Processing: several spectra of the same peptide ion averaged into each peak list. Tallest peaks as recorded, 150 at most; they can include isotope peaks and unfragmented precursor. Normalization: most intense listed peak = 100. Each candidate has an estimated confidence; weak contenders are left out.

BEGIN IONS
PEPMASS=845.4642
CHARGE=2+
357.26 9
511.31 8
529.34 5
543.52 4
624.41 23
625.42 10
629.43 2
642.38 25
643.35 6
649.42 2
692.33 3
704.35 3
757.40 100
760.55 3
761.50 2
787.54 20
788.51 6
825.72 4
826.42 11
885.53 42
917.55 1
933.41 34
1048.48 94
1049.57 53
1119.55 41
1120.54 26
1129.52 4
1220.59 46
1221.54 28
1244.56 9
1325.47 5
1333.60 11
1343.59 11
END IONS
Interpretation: WVALTAYQPVDVVTK, 0.99
Matched intensity: 87% | Stretches of unproven order: W1-A3, P9-V10, V13-K15
Peak identities:
y_7: 757.40
y_9: 1048.48
y_9+i: 1049.57
y_11: 1220.59
y_8: 885.53
y_10: 1119.55
b_8: 933.41
y_11+i: 1221.54
y_10+i: 1120.54
b_6: 642.38
b_6-H2O: 624.41
y_12: 1333.60
b_12: 1343.59
b_6-H2O+i: 625.42
b_3: 357.26
b_11: 1244.56
b_10: 1129.52

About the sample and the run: Species sampled: Plasmodium falciparum. The peptide ions were fragmented by CID. Expect fragment mass errors of up to 0.5 m/z.